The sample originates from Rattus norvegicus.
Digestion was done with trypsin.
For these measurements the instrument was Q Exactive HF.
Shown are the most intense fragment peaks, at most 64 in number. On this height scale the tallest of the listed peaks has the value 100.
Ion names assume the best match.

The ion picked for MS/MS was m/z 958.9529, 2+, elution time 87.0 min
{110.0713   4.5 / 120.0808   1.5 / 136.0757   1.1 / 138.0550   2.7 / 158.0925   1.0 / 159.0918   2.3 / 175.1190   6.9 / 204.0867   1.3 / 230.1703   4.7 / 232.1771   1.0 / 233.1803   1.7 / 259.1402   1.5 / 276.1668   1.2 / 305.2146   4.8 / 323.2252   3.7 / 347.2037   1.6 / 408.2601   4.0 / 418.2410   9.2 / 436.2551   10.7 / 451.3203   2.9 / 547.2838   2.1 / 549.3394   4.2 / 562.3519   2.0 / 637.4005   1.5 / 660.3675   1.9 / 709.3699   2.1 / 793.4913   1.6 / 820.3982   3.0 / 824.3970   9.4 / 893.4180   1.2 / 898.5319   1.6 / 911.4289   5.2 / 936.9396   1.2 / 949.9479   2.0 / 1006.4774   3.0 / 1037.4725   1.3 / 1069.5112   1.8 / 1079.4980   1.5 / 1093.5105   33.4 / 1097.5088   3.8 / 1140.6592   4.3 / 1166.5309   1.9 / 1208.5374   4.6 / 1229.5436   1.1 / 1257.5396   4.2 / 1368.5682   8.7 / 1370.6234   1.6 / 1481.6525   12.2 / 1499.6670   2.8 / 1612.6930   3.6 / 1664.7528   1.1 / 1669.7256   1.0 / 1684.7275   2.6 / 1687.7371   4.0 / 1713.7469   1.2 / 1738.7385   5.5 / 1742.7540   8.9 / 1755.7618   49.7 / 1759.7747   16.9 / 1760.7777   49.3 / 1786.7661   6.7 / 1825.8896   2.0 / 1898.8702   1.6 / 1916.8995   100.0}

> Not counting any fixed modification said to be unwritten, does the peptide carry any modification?
Yes, as follows: a TMTpro tag on the N-terminus, carbamidomethylation on C3 and carbamidomethylation on C7.

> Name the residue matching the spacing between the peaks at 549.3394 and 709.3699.
Observed 160.0305, residue mass 160.0306, matched to cysteine (C) with carbamidomethylation.

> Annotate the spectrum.
158.0925 is y1-NH3; 159.0918 is imm W; 175.1190 is y1; 259.1402 is y2-NH3; 276.1668 is y2; 305.2146 is cleaved tag; 347.2037 is y3; 408.2601 is a1; 418.2410 is y4; 436.2551 is b1; 547.2838 is y5; 549.3394 is b2; 660.3675 is y6; 709.3699 is b3; 820.3982 is y7; 824.3970 is b4; 893.4180 is b5-H2O; 911.4289 is b5; 949.9479 is precursor-H2O^2+; 1006.4774 is y8; 1069.5112 is a6; 1079.4980 is b6-H2O; 1093.5105 is y9; 1097.5088 is b6; 1208.5374 is y10; 1229.5436 is a7; 1257.5396 is b7; 1368.5682 is y11; 1370.6234 is b8; 1481.6525 is y12; 1499.6670 is b9; 1916.8995 is precursor

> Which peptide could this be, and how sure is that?
(+304.21)-MLC(+57.02)DSWC(+57.02)IEAATR
Confidence: 0.99